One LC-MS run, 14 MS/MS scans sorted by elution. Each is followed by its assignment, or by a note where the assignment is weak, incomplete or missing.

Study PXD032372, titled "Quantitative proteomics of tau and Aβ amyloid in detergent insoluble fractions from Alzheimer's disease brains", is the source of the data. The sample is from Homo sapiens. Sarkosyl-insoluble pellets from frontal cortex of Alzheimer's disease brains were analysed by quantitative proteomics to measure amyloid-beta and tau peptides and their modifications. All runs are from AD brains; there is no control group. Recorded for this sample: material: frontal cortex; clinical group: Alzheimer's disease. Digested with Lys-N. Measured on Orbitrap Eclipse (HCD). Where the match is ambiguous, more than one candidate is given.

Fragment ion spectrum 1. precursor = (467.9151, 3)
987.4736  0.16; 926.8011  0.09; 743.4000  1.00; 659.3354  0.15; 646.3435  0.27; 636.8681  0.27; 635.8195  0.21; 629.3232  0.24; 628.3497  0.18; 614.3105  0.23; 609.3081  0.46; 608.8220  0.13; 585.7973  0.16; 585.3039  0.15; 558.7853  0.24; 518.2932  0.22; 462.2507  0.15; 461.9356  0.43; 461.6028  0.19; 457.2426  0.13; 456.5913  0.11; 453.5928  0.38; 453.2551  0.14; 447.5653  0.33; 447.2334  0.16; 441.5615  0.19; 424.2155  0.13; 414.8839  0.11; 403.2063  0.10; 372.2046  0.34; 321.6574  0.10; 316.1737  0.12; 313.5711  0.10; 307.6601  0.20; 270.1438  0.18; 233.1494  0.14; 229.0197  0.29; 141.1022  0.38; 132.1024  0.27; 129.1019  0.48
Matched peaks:
  132.1024 y1+ +L
  233.1494 y2+ +T
  518.2932 y4+ +RE
  646.3435 y5+ +Q
  743.4000 y6+ +P
  372.2046 y6++
  987.4736 y8+ +DE
  659.3354 b5+
  585.3039 b9++
  635.8195 b10++ +T
  628.3497 y5-H2O+
  629.3232 y5-NH3+
  321.6574 b5-NH3++
Top hit: KTK[Carbamidomethyl]DEPQRETL
Chance of being right: 0.45
Could also be: [Carbamidomethyl]-KTKDEPQRETL (prob. 0.30); K[Carbamidomethyl]TKDEPQRETL (prob. 0.05); none of these (prob. 0.20)
Positional isomers that this scan does not fully resolve.

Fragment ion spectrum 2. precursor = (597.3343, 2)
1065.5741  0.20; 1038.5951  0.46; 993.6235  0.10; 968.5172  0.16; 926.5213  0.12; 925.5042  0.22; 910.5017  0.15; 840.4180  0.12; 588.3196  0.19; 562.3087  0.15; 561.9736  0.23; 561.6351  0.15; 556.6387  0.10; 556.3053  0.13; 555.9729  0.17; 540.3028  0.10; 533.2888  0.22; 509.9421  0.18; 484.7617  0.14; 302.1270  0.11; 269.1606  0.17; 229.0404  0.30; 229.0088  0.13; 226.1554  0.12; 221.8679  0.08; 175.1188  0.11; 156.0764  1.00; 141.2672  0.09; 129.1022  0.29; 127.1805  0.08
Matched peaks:
  156.0764 y1+ +H
  269.1606 y2+ +L
  840.4180 y8+
  968.5172 y9+ +K
  484.7617 y9++
  1065.5741 y10+ +P
  533.2888 y10++
  226.1554 b2+ +KP
  925.5042 b9+
  1038.5951 b10+ +L
Top hit: KPKGQN[Deamidated]SLALH
Chance of being right: 0.65
Could also be: KPKGQ[Deamidated]NSLALH (prob. 0.30)
Positional isomers that this scan does not fully resolve.
Protein's organism: Homo sapiens

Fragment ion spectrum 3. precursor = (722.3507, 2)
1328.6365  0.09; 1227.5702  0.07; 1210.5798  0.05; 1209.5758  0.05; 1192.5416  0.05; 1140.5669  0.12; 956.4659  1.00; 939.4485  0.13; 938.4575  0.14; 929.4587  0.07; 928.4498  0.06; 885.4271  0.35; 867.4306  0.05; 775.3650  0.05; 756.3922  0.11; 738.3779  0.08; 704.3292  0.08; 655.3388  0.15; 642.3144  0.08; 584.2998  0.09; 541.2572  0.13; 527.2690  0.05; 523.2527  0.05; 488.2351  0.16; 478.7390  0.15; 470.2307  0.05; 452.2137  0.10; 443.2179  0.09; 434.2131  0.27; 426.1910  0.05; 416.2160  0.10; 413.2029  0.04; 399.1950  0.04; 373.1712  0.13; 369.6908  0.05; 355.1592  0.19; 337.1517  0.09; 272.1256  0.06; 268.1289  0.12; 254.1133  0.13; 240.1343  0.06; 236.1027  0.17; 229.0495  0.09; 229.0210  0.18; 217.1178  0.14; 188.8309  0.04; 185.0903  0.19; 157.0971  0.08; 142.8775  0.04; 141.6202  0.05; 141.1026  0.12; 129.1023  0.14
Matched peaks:
  217.1178 y2+ +TP
  488.2351 y5+ +PSS
  416.2160 b3+ +KE[Carbamidomethyl]T
  584.2998 b5+ +PA
  655.3388 b6+ +A
  756.3922 b7+ +T
  885.4271 b8+ +E
  443.2179 b8++
  956.4659 b9+ +A
  478.7390 b9++
  527.2690 b10++ +P
  1140.5669 b11+ +S
  1227.5702 b12+ +S
  1328.6365 b13+ +T
  373.1712 y4-H2O+
  470.2307 y5-H2O+
  541.2572 y6-H2O+
  399.1950 b3-NH3+
  738.3779 b7-H2O+
  369.6908 b7-H2O++
  867.4306 b8-H2O+
  434.2131 b8-H2O++
  938.4575 b9-H2O+
  939.4485 b9-NH3+
  1209.5758 b12-H2O+
  1210.5798 b12-NH3+
  157.0971 int PS-CO
  185.0903 int PS
  240.1343 int PAA
  254.1133 int PSS-H2O
  272.1256 int PSS
Top hit: KE[Carbamidomethyl]TPAATEAPSSTP
Chance of being right: 0.60
Could also be: none of these (prob. 0.40)

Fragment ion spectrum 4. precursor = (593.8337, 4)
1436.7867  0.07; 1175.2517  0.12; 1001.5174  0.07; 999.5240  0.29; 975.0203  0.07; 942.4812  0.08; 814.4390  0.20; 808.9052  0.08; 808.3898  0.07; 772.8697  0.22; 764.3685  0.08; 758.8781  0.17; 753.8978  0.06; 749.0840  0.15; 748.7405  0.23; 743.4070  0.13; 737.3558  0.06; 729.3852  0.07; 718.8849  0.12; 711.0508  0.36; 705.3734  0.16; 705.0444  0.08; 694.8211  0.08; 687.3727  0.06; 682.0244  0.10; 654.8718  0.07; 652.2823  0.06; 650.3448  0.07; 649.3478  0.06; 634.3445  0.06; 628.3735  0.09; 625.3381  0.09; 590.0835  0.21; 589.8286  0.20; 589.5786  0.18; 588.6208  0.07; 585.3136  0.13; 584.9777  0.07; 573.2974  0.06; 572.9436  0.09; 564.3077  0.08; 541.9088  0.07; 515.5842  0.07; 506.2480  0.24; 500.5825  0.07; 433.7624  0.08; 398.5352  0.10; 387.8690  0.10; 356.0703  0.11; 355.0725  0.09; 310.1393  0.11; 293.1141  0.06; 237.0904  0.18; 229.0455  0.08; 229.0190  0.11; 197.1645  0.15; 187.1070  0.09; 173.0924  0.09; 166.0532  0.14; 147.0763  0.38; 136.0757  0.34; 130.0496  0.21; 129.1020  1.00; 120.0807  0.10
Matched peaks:
  187.1070 y2+ +PA
  628.3735 y6+
  743.4070 y7+ +N[Deamidated]
  814.4390 y8+ +A
  999.5240 y10+ +GQ
  564.3077 y11++ +K
  705.3734 y14++ +PGQ
  753.8978 y15++ +P
  687.3727 y21+++
  711.0508 y22+++ +A
  748.7405 y23+++ +I
  433.7624 b9++
  589.5786 precursor-NH3++++
  589.8286 precursor-NH3++++ M+1
  590.0835 precursor-NH3++++ M+2
Top hit: KIATPRGAAPPGQKGQAN[Deamidated]ATRIPA
Chance of being right: 0.90
Modifications: deamidation on N18
Calculated mass: 2371.3084 Da
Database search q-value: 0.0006
Protein's organism: Homo sapiens

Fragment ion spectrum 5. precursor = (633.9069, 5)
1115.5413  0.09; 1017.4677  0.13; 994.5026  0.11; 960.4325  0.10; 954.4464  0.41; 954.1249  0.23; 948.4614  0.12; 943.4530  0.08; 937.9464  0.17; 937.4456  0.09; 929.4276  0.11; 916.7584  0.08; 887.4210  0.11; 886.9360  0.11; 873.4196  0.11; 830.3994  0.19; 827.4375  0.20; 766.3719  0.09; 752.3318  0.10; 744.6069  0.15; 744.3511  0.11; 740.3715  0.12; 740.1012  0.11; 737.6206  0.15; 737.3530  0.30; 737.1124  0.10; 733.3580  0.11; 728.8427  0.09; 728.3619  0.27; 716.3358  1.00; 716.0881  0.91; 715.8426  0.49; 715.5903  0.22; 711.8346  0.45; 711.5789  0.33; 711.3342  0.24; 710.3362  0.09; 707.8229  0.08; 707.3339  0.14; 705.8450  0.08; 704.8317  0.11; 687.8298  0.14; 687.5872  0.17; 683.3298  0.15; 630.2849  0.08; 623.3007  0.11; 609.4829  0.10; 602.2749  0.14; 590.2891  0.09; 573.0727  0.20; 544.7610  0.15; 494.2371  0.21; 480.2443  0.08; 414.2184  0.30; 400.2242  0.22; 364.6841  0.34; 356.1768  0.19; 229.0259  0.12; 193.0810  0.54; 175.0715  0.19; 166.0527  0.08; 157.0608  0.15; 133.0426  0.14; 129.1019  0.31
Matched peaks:
  193.0810 y2+ +SS
  400.2242 b3+ +KDR
  728.3619 b6+ +VND
  364.6841 b6++
  827.4375 b7+ +V
  414.2184 b7++
  494.2371 b8++ +C[Carbamidomethyl]
  544.7610 b9++ +T
  602.2749 b10++ +N[Deamidated]
  752.3318 b13++ +GQD
  954.1249 b24+++
  175.0715 y2-H2O+
  710.3362 y12-NH3++
  766.3719 y13-H2O++
  711.3342 b6-NH3+
  356.1768 b6-NH3++
  133.0426 imm(C(cam))
Top hit: KDRVNDVC[Carbamidomethyl]TN[Deamidated]GQDLIKKNNHHEENISS
Chance of being right: 0.80
Could also be: none of these (prob. 0.20)

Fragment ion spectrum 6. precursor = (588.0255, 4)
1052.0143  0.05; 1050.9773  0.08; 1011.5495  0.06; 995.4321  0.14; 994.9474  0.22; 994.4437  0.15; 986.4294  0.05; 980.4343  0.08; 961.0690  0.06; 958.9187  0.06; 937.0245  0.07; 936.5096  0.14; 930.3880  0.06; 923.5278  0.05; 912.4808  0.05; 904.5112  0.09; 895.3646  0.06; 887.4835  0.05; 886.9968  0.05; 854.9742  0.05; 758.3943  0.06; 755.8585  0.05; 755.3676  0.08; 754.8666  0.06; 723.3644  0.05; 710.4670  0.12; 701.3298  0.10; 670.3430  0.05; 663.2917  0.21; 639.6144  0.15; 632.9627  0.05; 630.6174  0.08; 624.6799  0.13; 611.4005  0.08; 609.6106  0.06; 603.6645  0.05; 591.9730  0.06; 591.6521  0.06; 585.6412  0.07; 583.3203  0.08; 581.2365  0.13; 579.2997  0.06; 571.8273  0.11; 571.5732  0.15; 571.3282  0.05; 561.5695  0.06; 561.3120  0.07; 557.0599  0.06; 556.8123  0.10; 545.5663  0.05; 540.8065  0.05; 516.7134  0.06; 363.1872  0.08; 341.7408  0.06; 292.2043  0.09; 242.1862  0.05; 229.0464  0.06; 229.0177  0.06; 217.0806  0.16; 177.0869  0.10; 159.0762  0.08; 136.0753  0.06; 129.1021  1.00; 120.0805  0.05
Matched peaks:
  177.0869 y2+ +AS
  895.3646 b7+
  516.7134 b8++ +H
  581.2365 b9++ +E
  958.9187 b15++
  639.6144 b15+++
  994.4437 b16++ +A
  663.2917 b16+++
  1050.9773 b17++ +L
  159.0762 y2-H2O+
  120.0805 imm(F)
  994.9474 b16++ M+1
Top hit: KC[Carbamidomethyl]FSEENHEPLRTQC[Carbamidomethyl]ALAAS at M+1
Chance of being right: 0.90
Modifications: carbamidomethylation on C2 and carbamidomethylation on C15
Calculated mass: 2347.0685 Da
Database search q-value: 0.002
Protein's organism: Homo sapiens

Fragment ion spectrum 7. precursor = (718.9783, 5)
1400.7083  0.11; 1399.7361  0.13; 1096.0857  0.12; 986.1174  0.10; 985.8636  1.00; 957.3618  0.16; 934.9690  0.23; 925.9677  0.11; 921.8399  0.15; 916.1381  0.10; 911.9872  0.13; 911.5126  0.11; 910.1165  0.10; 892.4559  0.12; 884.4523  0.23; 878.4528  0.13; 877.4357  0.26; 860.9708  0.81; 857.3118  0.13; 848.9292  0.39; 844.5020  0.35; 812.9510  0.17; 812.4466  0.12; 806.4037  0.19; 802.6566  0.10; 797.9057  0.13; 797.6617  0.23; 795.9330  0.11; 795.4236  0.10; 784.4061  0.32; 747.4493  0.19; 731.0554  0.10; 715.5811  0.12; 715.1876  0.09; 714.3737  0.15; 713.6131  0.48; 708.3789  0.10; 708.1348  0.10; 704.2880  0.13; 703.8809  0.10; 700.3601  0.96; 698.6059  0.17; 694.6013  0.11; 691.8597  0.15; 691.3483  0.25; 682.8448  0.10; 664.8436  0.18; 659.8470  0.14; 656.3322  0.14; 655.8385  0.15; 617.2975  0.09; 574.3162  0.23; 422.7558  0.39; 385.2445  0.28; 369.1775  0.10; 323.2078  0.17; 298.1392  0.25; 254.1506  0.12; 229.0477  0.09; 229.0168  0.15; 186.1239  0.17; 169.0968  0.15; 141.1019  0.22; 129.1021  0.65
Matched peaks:
  385.2445 y4+
  747.4493 y7+ +PKH
  844.5020 y8+ +P
  422.7558 y8++
  812.4466 y16++
  860.9708 y17++ +P
  574.3162 y17+++
  664.8436 b13++
  1399.7361 b14+ +A
  700.3601 b14++
  784.4061 b16++ +PA
  848.9292 b17++ +E
  884.4523 b18++ +A
  934.9690 b19++ +T
  1096.0857 b22++ +PPK
  731.0554 b22+++
  655.8385 b13-H2O++
  656.3322 b13-NH3++
  691.3483 b14-H2O++
  925.9677 b19-H2O++
  141.1019 int AP-CO
  169.0968 int AP
  254.1506 int PGV
  298.1392 int PAE
  323.2078 int PPK
  369.1775 int APAE
  812.9510 y16++ M+1
Top hit: KSVATEERAAPSTAPAEATPPKPGEAEAPPKHPGVL at M+2
Chance of being right: 0.90
Modifications: none
Calculated mass: 3587.8584 Da
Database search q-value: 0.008
Protein's organism: Homo sapiens

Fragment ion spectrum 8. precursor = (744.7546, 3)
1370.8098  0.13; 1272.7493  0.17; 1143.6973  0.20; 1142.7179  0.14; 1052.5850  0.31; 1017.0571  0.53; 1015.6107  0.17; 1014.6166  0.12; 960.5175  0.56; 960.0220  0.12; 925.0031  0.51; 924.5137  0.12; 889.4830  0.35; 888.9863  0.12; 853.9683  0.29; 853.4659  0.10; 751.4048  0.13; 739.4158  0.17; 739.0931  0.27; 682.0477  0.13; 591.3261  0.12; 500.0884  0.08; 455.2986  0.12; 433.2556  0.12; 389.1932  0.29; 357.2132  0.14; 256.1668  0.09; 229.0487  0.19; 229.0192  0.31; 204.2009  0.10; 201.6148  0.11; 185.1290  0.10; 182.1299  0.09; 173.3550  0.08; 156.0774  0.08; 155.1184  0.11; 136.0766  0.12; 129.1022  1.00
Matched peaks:
  1014.6166 y9+
  1142.7179 y10+ +K
  1370.8098 y12+ +VE
  853.4659 y15++ +GYD
  888.9863 y16++ +A
  924.5137 y17++ +A
  960.0220 y18++ +A
  455.2986 b5+
  960.5175 b10+
  182.1299 b2-H2O+
  256.1668 int ALA
  357.2132 int VEK
  136.0766 imm(Y)
  853.9683 y15++ M+1
  889.4830 y16++ M+1
Top hit: KALAAAGYDVEKNNSRIKLGL at M+1
Chance of being right: 0.55
Could also be: KALAAAGYDVEKNNSRIKLGI at M+1 (prob. 0.35)
These differ only by I and L, which have the same mass.

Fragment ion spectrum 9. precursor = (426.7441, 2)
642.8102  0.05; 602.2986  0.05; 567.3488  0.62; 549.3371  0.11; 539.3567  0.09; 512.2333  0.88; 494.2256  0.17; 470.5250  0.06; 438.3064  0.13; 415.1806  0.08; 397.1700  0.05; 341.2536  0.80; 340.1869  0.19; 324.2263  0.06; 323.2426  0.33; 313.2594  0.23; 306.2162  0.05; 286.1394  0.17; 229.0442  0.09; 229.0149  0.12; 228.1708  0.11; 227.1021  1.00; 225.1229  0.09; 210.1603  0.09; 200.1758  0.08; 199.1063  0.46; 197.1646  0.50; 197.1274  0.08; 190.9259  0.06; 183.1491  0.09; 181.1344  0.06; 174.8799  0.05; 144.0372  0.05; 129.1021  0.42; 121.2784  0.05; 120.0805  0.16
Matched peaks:
  286.1394 y3+ +LN[Ammonia-loss]G
  415.1806 y4+ +E
  512.2333 y5+ +P
  228.1708 b2+ +KV
  341.2536 b3+ +I
  438.3064 b4+ +P
  567.3488 b5+ +E
  397.1700 y4-H2O+
  494.2256 y5-H2O+
  210.1603 b2-H2O+
  323.2426 b3-H2O+
  324.2263 b3-NH3+
  549.3371 b5-H2O+
  200.1758 a2+
  313.2594 a3+
  539.3567 a5+
  199.1063 int PE-CO
  227.1021 int PE
  340.1869 int IPE
Top hit: KVIPELN[Ammonia-loss]G
Chance of being right: 0.70
Could also be: none of these (prob. 0.30)

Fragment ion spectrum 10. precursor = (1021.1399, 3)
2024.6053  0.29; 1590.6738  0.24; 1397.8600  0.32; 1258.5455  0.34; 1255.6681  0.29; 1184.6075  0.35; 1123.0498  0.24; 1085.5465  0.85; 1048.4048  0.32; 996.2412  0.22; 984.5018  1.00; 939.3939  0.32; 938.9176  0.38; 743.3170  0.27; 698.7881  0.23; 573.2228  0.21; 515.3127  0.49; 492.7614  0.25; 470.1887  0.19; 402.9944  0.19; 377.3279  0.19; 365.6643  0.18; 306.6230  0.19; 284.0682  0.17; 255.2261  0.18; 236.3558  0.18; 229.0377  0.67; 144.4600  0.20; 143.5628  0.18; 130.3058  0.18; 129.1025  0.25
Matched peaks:
  515.3127 y5+
  984.5018 y9+
  492.7614 y9++
  1085.5465 y10+ +T
  1184.6075 y11+ +V
  1255.6681 y12+ +A
  1048.4048 b10+
  573.2228 b11++ +P
  1258.5455 b12+ +L
  1590.6738 b16+
  938.9176 b19++ +SQA
  129.1025 y1-H2O+
  743.3170 b15-H2O++
  470.1887 int PDEQ
Top hit: KEEGDASEDSPLSSASSQAVTPDEQPTLGK at M+1
Chance of being right: 0.85
Could also be: none of these (prob. 0.15)
Modifications: none
Calculated mass: 3059.4055 Da
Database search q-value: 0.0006
Protein's organism: Homo sapiens

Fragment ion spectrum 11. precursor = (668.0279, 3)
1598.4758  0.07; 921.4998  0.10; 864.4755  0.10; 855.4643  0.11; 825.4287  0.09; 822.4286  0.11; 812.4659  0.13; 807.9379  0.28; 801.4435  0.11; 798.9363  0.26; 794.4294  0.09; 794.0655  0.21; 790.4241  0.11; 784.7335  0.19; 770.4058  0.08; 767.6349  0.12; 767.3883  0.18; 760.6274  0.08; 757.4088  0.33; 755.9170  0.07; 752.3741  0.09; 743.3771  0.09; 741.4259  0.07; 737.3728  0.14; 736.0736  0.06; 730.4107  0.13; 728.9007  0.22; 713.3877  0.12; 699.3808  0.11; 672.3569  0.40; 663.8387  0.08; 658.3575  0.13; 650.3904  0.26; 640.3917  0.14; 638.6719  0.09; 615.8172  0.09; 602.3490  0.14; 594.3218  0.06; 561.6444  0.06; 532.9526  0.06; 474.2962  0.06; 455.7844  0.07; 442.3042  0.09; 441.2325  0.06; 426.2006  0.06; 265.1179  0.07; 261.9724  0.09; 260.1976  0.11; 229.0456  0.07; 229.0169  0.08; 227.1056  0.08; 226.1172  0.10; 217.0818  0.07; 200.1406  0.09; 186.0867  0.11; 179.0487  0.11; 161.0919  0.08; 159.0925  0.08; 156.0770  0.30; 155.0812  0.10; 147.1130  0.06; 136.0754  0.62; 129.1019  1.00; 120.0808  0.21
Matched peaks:
  161.0919 y2+ +AA
  615.8172 b11++
  672.3569 b12++ +L
  728.9007 b13++ +I
  757.4088 b14++ +G
  807.9379 b15++ +T
  864.4755 b16++ +L
  921.4998 b17++ +N
  699.3808 y14-NH3++
  663.8387 b12-NH3++
  798.9363 b15-H2O++
  855.4643 b16-H2O++
Top hit: KMN[Deamidated]GRKQSLGELIGTLNAA
Chance of being right: 0.70
Could also be: KMNGRKQ[Deamidated]SLGELIGTLNAA (prob. 0.05); none of these (prob. 0.25)
Positional isomers that this scan does not fully resolve.

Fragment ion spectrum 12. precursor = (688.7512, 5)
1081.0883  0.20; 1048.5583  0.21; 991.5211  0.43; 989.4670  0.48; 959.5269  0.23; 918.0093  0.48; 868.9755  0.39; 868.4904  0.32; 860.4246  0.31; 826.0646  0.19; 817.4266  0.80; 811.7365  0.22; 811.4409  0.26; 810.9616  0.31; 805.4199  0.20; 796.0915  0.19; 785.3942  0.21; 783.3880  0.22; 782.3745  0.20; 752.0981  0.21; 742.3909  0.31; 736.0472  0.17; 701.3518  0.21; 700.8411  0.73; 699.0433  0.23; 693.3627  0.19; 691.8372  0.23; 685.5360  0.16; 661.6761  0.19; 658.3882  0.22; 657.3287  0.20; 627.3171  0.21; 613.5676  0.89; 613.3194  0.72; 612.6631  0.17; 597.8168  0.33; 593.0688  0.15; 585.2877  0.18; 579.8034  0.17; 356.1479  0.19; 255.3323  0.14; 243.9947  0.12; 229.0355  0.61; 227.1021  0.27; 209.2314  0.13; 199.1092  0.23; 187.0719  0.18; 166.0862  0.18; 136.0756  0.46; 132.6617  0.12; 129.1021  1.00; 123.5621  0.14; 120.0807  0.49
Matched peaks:
  658.3882 y5+
  810.9616 y13++
  918.0093 y15++ +VD
  991.5211 y16++ +M[Oxidation]
  699.0433 y17+++ +L
  817.4266 y20+++ +PEE
  860.4246 b8+
  989.4670 b9+ +E
  959.5269 y16-CH4SO++
  657.3287 b6-NH3+
  785.3942 b7-H2O+
  120.0807 imm(F)
Top hit: KLNFNGEGEPEELM[Oxidation]VDNWRPAQPLKNRQI at M+1
Chance of being right: 0.90
Modifications: oxidation on M14
Calculated mass: 3437.7150 Da
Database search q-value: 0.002
Protein's organism: Homo sapiens

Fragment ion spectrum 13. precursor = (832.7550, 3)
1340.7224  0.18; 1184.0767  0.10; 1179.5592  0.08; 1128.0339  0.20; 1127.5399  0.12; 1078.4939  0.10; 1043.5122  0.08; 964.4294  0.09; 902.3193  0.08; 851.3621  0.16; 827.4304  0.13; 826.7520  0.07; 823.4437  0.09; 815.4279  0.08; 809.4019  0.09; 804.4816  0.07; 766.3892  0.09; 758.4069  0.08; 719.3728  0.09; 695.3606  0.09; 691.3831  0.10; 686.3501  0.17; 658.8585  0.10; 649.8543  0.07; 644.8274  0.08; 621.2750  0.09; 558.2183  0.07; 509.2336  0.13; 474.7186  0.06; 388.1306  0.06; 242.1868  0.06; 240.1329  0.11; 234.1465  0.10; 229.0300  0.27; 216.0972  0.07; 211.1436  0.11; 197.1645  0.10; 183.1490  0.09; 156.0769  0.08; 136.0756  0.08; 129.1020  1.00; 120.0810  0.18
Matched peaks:
  234.1465 y2+ +KS
  621.2750 y5+ +EEE
  851.3621 y7+ +TE
  964.4294 y8+ +L
  1078.4939 y9+ +N
  1179.5592 y10+ +T
  1127.5399 y19++
  1184.0767 y20++ +L
  242.1868 b2+ +KL
  658.8585 b11++
  649.8543 b11-H2O++
  826.7520 precursor-NH3+++
  120.0810 imm(F)
  1128.0339 y19++ M+1
Top hit: KLLEDRIAEFTTNLTEEEEKS at M+1
Chance of being right: 0.90
Modifications: none
Calculated mass: 2494.2439 Da
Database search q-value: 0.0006
Protein's organism: Homo sapiens

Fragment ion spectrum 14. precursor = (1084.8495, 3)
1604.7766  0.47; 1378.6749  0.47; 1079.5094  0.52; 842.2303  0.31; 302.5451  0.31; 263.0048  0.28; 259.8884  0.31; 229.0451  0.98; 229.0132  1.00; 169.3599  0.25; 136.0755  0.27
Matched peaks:
  1079.5094 y10+
  1378.6749 y13+ +DIA
  1604.7766 y15+ +PE
  136.0755 imm(Y)
Top hit: KNDVDVQIDQESYLPEDIAGGVEIYNGDR at M+1
Chance of being right: 0.60
Could also be: none of these (prob. 0.40)